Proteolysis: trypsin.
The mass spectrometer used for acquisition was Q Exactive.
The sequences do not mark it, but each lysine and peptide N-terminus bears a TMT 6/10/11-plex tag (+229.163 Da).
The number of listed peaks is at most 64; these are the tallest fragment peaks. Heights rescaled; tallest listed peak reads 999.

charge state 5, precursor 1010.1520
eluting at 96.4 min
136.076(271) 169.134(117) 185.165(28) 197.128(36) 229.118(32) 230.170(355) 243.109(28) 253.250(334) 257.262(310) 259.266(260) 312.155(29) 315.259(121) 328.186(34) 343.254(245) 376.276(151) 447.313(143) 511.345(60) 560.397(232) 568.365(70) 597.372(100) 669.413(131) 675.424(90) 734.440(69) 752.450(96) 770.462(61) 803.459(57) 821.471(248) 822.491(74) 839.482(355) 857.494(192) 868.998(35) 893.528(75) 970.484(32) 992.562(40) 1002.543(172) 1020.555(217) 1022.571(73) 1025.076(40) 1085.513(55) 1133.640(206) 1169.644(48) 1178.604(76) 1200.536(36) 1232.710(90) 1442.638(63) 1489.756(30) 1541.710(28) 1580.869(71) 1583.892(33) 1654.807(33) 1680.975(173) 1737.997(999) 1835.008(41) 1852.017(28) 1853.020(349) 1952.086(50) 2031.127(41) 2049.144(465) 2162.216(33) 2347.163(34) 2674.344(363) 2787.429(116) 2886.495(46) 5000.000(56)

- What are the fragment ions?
  y1 376.276, y2 447.313, y3 560.397, y4 675.424, y5 822.491, y6 893.528, y7 1022.571, y8 1169.644, y11 1680.975, y12 1737.997, b1 343.254, b3 511.345, b4 568.365, b5 669.413, b6 770.462, b7 857.494, b8 1020.555, b9 1133.640, b10 1232.710, b19 2347.163, b22 2674.344, b23 2787.429, b24 2886.495, y13-NH3 1835.008, y15-NH3 2031.127, b6-H2O 752.450, b7-H2O 839.482, b8-H2O 1002.543, a1 315.259, a8 992.562, int PV-CO 169.134, int PV 197.128, int DL 229.118, int NQ 243.109, int LVD 328.186, immonium Y 136.076, tag ion 230.170

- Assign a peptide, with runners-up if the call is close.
  LPAGTTSYLVNQDDEEDLRLVDLVIPVNGPGKFEAFDLAK
Match confidence: confident, 99%
Alternative assignments: none found

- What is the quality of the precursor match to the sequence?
  Theoretical m/z 1010.1515; mass error +0.5 ppm.